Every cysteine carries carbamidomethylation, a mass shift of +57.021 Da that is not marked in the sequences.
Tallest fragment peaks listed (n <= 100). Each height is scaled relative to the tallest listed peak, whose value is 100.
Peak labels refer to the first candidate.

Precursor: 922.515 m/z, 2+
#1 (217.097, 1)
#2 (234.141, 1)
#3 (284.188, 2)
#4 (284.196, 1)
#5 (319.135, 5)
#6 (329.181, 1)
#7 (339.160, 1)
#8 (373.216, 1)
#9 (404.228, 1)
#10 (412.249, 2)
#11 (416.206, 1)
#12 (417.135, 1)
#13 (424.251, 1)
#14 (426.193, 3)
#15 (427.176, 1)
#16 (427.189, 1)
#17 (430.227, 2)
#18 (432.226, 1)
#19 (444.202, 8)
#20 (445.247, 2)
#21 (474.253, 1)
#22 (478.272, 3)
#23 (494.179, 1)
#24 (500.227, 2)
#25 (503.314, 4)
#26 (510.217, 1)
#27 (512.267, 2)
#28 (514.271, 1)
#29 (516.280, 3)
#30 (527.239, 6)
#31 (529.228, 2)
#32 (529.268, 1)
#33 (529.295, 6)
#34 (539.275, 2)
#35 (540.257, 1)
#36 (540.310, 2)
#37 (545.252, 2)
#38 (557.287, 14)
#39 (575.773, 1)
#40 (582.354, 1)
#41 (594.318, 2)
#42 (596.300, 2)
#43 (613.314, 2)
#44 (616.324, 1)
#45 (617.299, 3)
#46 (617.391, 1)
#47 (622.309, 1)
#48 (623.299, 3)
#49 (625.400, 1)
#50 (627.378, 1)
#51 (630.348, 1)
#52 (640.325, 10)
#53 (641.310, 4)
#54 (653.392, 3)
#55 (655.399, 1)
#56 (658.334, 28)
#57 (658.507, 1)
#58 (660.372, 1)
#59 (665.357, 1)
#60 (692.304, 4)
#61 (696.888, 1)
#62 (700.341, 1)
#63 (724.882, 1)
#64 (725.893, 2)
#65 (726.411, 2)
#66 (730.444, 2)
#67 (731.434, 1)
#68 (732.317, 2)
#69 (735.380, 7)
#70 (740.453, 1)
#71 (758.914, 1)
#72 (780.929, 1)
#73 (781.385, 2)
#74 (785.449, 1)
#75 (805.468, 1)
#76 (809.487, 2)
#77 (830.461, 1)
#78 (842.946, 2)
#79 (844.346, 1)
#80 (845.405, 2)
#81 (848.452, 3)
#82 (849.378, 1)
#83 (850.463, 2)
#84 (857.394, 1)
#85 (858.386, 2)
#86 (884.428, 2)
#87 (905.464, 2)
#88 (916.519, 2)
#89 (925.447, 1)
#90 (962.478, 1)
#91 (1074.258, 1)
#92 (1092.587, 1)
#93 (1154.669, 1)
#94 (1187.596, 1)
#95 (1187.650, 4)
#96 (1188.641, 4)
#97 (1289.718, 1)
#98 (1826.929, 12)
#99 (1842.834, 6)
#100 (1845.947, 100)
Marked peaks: 284.20 b3, 445.25 y4, 516.28 y5, 582.35 b7, 625.40 a8, 653.39 b8, 780.93 y17++, 809.49 b10, 830.46 y18++, 1092.59 y11
Top hit: LAVIGAGAVGSTLAFAAAQR
Match confidence: about even, 40%
Alternatives: other (about even, 60%)
Precursor neutral mass: 1843.015 Da

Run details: Proteins were proteolysed with trypsin.